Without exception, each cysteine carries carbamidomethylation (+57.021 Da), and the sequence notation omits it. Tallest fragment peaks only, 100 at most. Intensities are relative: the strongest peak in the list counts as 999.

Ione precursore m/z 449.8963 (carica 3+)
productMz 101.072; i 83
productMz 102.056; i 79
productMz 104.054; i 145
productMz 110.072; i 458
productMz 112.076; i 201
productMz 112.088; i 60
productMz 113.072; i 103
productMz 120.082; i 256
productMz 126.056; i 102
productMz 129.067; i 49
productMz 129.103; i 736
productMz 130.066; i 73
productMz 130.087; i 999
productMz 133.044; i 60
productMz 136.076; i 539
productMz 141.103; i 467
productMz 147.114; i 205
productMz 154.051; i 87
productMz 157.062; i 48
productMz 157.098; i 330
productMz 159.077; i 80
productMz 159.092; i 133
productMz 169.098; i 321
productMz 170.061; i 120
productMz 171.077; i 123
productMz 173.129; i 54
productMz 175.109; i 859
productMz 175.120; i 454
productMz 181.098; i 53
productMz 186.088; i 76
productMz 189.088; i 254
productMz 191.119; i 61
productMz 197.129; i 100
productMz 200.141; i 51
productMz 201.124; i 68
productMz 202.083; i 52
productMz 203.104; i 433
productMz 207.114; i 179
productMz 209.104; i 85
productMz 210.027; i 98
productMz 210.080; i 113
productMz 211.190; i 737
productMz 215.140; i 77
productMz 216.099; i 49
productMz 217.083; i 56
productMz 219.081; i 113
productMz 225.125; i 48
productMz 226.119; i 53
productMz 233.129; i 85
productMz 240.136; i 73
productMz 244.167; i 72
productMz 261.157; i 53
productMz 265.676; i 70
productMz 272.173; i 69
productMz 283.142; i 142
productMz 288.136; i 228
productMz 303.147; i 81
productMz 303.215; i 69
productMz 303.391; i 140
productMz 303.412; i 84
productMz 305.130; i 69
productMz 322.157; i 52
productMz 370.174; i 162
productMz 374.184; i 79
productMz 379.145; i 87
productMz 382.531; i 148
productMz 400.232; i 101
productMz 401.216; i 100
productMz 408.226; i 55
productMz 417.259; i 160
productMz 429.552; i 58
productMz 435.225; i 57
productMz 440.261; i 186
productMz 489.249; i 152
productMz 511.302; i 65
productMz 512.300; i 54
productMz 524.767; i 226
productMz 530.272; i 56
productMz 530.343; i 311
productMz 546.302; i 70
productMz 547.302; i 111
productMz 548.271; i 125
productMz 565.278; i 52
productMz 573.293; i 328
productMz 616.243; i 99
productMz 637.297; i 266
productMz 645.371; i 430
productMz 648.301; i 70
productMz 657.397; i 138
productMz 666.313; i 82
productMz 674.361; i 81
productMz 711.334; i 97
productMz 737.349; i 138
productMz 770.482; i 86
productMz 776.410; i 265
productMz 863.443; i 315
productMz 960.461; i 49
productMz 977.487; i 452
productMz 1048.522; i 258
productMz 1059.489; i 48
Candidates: {"TTPANSMDLNKR": 0.99}
Modifications: none; Explained intensity: 34%; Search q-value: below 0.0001; Protein: GH08048p (Dmel\CG1774, Q9V9W4); Position in protein: 292-303; Taxon: Drosophila melanogaster; Observed mass: 1346.667 Da; Stretches of unproven order: none
Peak assignments:
immonium M: 104.054
immonium R-NH3: 112.088
a2: 175.109
y1: 175.120
b2: 203.104
y4^2: 265.676
int PAN: 283.142
y2: 303.215
int PANS: 370.174
y10^3: 382.531
y3-NH3: 400.232
y3: 417.259
y8^2: 489.249
y9^2: 524.767
y4: 530.343
y10^2: 573.293
int PANSMD: 616.243
y5: 645.371
y6: 776.410
y7: 863.443
y8-NH3: 960.461
y8: 977.487
y9: 1048.522

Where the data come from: The sample analysed here came from Drosophila melanogaster. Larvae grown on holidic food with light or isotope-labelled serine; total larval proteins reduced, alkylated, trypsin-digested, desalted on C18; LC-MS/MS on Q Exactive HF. The sample was digested using trypsin. The data were collected using HCD fragmentation.